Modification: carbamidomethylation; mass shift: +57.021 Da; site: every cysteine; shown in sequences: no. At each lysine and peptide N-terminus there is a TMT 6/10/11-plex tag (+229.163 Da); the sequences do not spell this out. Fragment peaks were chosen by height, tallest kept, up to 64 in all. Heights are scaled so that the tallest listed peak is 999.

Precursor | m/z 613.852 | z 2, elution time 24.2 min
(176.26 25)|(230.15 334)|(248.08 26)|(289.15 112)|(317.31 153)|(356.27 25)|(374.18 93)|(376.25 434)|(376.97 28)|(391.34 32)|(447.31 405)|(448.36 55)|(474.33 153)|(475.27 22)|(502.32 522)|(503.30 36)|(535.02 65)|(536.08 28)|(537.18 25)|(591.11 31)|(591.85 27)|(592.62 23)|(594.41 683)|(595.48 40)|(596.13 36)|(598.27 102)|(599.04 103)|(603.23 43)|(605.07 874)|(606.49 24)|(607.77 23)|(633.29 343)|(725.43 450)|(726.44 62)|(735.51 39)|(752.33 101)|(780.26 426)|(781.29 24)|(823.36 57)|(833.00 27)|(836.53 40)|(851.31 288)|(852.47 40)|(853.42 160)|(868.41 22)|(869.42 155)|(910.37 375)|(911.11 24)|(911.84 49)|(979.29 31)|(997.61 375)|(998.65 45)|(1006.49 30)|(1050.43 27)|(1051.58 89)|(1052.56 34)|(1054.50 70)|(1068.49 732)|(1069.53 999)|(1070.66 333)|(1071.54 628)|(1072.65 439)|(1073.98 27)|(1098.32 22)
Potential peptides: {"SGQMFAK": "99%"}
Elemental formula: C49[13C]8H93N11[15N]2O14S
Explained intensity: 53%
Bond coverage: 6 of 6
Precursor neutral mass: 1225.689 Da
Peaks accounted for: 376.25 -> y(1), 447.31 -> y(2), 594.41 -> y(3), 725.43 -> y(4), 853.42 -> y(5), 910.37 -> y(6), 317.31 -> b(1), 374.18 -> b(2), 502.32 -> b(3), 633.29 -> b(4), 780.26 -> b(5), 851.31 -> b(6), 836.53 -> y(5)-NH3, 356.27 -> b(2)-H2O, 289.15 -> a(1), 474.33 -> a(3), 752.33 -> a(5), 605.07 -> precursor-H2O(2+), 448.36 -> y(2) isotope, 503.30 -> b(3) isotope, 595.48 -> y(3) isotope, 726.44 -> y(4) isotope, 781.29 -> b(5) isotope, 852.47 -> b(6) isotope

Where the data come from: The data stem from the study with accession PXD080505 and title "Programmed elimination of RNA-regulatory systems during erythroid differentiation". Species listed for the study: Homo sapiens and Mus musculus. The sample: material: sorted blood reticulocytes; method: TMT multiplexed, SPS-MS3 with FAIMS; fraction: BPRP fraction 01. Enzymatic digestion was performed using trypsin. Fragmentation was done with CID. Expect fragment mass errors of up to 0.5 m/z.